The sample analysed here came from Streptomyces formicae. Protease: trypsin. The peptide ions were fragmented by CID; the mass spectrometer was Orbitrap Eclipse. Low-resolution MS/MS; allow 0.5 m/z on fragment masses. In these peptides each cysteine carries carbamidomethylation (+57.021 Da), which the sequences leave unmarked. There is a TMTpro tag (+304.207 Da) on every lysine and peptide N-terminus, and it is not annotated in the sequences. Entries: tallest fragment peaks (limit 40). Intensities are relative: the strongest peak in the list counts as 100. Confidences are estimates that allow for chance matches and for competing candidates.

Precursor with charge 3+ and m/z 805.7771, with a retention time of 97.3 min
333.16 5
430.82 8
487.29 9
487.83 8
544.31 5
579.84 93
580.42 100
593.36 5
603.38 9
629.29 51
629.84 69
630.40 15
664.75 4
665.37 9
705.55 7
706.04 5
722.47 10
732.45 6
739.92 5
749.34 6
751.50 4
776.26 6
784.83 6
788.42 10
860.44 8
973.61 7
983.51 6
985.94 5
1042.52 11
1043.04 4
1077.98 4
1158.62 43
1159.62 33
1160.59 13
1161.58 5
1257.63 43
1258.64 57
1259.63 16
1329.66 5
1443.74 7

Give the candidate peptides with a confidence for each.
AVQEQLNAPPEVLEFIASR, 99%

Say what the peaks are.
b8++ at 579.84, y11++ at 629.84, y11 at 1257.63, b8 at 1158.62, b8 isotope at 1159.62, b16++ at 1042.52, y6 at 722.47, b3 at 603.38, b6++ at 487.29, b5 at 860.44, b5++ at 430.82, b6 at 973.61, b4 at 732.45, y3 at 333.16, b7++ at 544.31, y5 at 593.36, y12++ at 664.75

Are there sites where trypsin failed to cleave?
It has none.

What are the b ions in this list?
b3, b4, b5, b6, b7, b8 and b16.